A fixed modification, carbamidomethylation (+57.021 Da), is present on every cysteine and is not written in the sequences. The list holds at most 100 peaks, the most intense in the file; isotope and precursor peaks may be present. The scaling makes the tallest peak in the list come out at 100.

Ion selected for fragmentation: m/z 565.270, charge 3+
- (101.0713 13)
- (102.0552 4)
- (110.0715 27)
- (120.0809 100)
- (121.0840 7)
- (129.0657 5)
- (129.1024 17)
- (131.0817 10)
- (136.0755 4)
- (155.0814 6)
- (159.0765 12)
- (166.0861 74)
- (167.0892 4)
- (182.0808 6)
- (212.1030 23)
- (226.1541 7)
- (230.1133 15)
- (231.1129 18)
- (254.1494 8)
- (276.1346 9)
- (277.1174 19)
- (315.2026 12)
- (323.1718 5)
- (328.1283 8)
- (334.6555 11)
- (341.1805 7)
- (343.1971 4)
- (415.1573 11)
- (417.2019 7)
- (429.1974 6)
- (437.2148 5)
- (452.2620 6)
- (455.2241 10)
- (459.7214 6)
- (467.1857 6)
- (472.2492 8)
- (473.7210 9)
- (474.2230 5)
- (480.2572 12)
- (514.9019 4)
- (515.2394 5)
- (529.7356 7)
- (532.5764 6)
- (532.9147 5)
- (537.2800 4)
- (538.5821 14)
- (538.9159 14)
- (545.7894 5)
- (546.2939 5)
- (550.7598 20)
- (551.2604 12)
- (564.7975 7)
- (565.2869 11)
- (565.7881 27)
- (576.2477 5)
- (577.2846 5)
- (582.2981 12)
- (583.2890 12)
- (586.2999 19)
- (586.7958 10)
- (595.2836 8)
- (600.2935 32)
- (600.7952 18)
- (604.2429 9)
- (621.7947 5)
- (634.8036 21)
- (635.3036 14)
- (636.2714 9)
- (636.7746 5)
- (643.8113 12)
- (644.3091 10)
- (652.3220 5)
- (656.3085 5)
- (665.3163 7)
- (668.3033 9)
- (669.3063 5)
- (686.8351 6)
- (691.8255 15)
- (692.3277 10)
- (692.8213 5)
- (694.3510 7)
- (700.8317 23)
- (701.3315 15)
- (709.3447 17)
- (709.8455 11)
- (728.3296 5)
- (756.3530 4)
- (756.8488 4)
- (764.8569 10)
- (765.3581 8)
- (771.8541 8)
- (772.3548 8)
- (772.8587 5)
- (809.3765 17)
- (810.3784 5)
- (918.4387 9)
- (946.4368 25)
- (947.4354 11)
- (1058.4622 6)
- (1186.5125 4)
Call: ASAIHDVDHPGVSNQF
Conf.: 99%
Formula: C73H108N22O25 | Matched intensity: 62% | Bonds covered: 13 of 15 | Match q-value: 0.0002 | Neutral mass: 1692.788 Da
Peak assignments: 166.0861 = y1 | 159.0765 = b2 | 230.1133 = b3 | 343.1971 = b4 | 480.2572 = b5 | 595.2836 = b6 | 694.3510 = b7 | 809.3765 = b8 | 946.4368 = b9 | 473.7210 = b9 2+ | 550.7598 = b11 2+ | 600.2935 = b12 2+ | 643.8113 = b13 2+ | 700.8317 = b14 2+ | 764.8569 = b15 2+ | 276.1346 = y2-H2O | 277.1174 = y2-NH3 | 212.1030 = b3-H2O | 634.8036 = b13-H2O 2+ | 691.8255 = b14-H2O 2+ | 756.3530 = b15-NH3 2+ | 131.0817 = a2 | 315.2026 = a4 | 452.2620 = a5 | 918.4387 = a9 | 155.0814 = internal-PG | 254.1494 = internal-PGV | 341.1805 = internal-PGVS | 437.2148 = internal-AIHD | 455.2241 = internal-PGVSN | 467.1857 = internal-HDVD | 101.0713 = imm. Q | 110.0715 = imm. H | 120.0809 = imm. F | 121.0840 = imm. F iso1 | 167.0892 = y1 iso1 | 474.2230 = b9 2+ iso1 | 551.2604 = b11 2+ iso1 | 600.7952 = b12 2+ iso1 | 635.3036 = b13-H2O 2+ iso1 | 644.3091 = b13 2+ iso1 | 692.3277 = b14-H2O 2+ iso1 | 701.3315 = b14 2+ iso1 | 756.8488 = b15-NH3 2+ iso1 | 765.3581 = b15 2+ iso1 | 810.3784 = b8 iso1 | 947.4354 = b9 iso1

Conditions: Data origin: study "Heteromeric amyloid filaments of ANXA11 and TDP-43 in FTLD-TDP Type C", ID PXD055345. This sample is of Homo sapiens origin. Sample details: material: prefrontal cortex, sarkosyl-insoluble filament extract; clinical group: FTLD-TDP type C; extract: sarkosyl-insoluble, chymotrypsin digest; fraction: 2. Digestion enzyme: chymotrypsin. Acquisition details: instrument Q Exactive Plus, fragmentation HCD.